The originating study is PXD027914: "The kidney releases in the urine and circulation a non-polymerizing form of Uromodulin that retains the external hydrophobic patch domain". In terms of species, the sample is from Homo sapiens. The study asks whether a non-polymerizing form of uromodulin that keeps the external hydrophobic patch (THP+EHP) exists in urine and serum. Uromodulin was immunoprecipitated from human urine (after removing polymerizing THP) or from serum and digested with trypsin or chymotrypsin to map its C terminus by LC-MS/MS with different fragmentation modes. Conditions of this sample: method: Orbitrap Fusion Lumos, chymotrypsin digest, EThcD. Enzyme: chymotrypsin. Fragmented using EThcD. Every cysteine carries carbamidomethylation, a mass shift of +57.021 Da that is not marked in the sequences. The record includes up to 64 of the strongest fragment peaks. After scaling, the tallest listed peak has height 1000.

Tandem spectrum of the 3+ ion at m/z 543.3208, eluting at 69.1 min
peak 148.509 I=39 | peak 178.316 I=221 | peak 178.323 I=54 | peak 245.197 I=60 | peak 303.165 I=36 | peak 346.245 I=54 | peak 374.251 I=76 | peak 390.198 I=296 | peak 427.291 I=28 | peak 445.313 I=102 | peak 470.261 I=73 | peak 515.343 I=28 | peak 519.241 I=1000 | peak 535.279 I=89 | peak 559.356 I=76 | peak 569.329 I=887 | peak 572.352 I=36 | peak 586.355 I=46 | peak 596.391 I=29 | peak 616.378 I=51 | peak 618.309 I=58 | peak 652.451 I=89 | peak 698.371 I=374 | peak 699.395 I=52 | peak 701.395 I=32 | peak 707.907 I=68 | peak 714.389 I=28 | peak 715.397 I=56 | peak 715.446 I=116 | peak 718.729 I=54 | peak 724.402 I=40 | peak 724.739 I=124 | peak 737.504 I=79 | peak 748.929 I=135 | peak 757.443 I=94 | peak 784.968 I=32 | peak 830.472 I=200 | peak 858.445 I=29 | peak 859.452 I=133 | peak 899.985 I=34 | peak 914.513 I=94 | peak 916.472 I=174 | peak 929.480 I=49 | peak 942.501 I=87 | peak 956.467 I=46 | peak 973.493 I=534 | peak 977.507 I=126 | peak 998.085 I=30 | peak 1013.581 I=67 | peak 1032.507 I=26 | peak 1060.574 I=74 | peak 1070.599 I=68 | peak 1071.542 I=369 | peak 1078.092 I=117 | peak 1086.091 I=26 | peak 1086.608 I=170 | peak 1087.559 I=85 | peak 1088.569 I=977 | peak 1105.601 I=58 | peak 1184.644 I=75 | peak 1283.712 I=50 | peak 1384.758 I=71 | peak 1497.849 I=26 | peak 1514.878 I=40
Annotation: 245.197 [c2], 346.245 [c3], 427.291 [y4], 445.313 [c4], 559.356 [c5], 616.378 [c6], 652.451 [z6], 699.395 [b13^2], 707.907 [c13^2], 715.446 [c7], 748.929 [b14^2], 757.443 [c14^2], 830.472 [c8], 914.513 [z8], 977.507 [c9], 1013.581 [z9], 1060.574 [a10], 1070.599 [z10], 1071.542 [b10-NH3], 1088.569 [b10], 1105.601 [c10], 1184.644 [z11], 1283.712 [z12], 1384.758 [z13]
Putative IDs:
* KVTVNGVDM[+15.9949]KLPVVL (0.99)
Formula: C73H130N18O21S; Calculated monoisotopic mass: 1626.9379 Da; Precursor error: +1.7 ppm; Cleavages seen: 12 of 14; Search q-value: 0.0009; From protein: IgGFc-binding protein (FCGBP, Q9Y6R7); Protein's organism: Homo sapiens